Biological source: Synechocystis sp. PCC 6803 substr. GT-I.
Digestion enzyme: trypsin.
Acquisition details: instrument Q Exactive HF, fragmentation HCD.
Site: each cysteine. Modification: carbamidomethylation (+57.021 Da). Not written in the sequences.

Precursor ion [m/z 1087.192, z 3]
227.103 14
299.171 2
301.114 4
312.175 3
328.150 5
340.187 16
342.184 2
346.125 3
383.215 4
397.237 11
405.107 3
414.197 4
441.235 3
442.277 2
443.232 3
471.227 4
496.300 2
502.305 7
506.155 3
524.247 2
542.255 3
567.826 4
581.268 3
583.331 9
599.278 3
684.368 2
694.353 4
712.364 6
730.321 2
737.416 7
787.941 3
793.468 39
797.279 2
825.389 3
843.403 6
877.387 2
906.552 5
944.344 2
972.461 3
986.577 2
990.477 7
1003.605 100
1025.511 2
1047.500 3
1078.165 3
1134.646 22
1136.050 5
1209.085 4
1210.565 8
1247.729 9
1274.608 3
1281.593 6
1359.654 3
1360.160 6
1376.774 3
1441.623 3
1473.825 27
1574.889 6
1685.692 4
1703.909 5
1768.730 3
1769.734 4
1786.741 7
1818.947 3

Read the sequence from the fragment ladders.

The 3+ precursor at m/z 1087.192 corresponds to a neutral mass of 3258.554 Da.

From a start of water plus a proton (19.018), the y ions read from the C-terminal end:
y2 312.175: +293.157 = possibly H + R (order not shown)
y3 383.215: +71.040 = A
y4 496.300: +113.085 = L/I
y5 583.331: +87.031 = S
y7 793.468: +210.137 = possibly L/I + P (order not shown)
y8 906.552: +113.084 = L/I
y9 1003.605: +97.053 = P
y10 1134.646: +131.041 = M
y11 1247.729: +113.083 = L/I
y12 1376.774: +129.045 = E
y13 1473.825: +97.051 = P
y15 1703.909: +230.084 = possibly E + T (order not shown)
y16 1818.947: +115.038 = maybe D
Delta (MH+ - last y): 1440.61 = a stretch of undetermined residues

For the b series, read from the N-terminus and start from a proton (1.007):
b? 299.171: +298.164 = a stretch of undetermined residues
b? 414.197: +115.026 = D
b? 542.255: +128.058 = Q
b? 599.278: +57.023 = G
b? 712.364: +113.086 = L/I
b? 843.403: +131.039 = M
b? 990.477: +147.074 = F
b? 1047.500: +57.023 = G
b? 1210.565: +163.065 = Y
b? 1281.593: +71.028 = A
b? 1441.623: +160.030 = C(+57.02)
b? 1685.692: +244.069 = possibly D + E, or M(+15.99) + P (order not shown)
b? 1786.741: +101.049 = T

From b 1685.692, y 1703.909 and the neutral mass: 129.03 = E

These steps get as far as {298.164}DQGLMFGYAC{115.038}ETPELMPL{210.137}SLA{293.157}, leaving the gaps open. L = Leu or Ile.

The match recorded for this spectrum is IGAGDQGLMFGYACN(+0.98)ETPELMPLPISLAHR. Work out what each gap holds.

IGAG weighs 298.164, for the gap of 298.164.
N(+0.98) weighs 115.027, for the gap of 115.038.
PI weighs 210.137, for the gap of 210.137.
HR weighs 293.160, for the gap of 293.157.
The whole peptide comes to 3258.551 Da, against 3258.554 measured.

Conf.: confident
Annotation:
m/z 227.103: internal PE
m/z 299.171: b(4)
m/z 301.114: internal GDQ
m/z 312.175: y(2)
m/z 328.150: internal ETP
m/z 340.187: internal PEL
m/z 342.184: internal LMP
m/z 346.125: internal N(+0.98)ET
m/z 383.215: y(3)
m/z 397.237: y(7) 2+
m/z 405.107: internal CN(+0.98)E
m/z 414.197: b(5)
m/z 441.235: internal TPEL
m/z 471.227: internal PELM
m/z 496.300: y(4)
m/z 502.305: y(9) 2+
m/z 506.155: internal CN(+0.98)ET
m/z 524.247: b(6)-H2O
m/z 542.255: b(6)
m/z 567.826: y(10) 2+
m/z 581.268: b(7)-H2O
m/z 583.331: y(5)
m/z 599.278: b(7)
m/z 684.368: a(8)
m/z 694.353: b(8)-H2O
m/z 712.364: b(8)
m/z 737.416: y(13) 2+
m/z 787.941: y(14) 2+
m/z 793.468: y(7)
m/z 825.389: b(9)-H2O
m/z 843.403: b(9)
m/z 906.552: y(8)
m/z 972.461: b(10)-H2O
m/z 986.577: y(9)-NH3
m/z 990.477: b(10)
m/z 1003.605: y(9)
m/z 1025.511: y(18) 2+
m/z 1047.500: b(11)
m/z 1134.646: y(10)
m/z 1209.085: y(21) 2+
m/z 1210.565: b(12)
m/z 1247.729: y(11)
m/z 1274.608: y(22) 2+
m/z 1281.593: b(13)
m/z 1359.654: y(24) 2+
m/z 1360.160: y(24) 2+ isotope
m/z 1376.774: y(12)
m/z 1441.623: b(14)
m/z 1473.825: y(13)
m/z 1685.692: b(16)
m/z 1703.909: y(15)
m/z 1768.730: b(17)-H2O
m/z 1769.734: b(17)-H2O isotope
m/z 1786.741: b(17)
m/z 1818.947: y(16)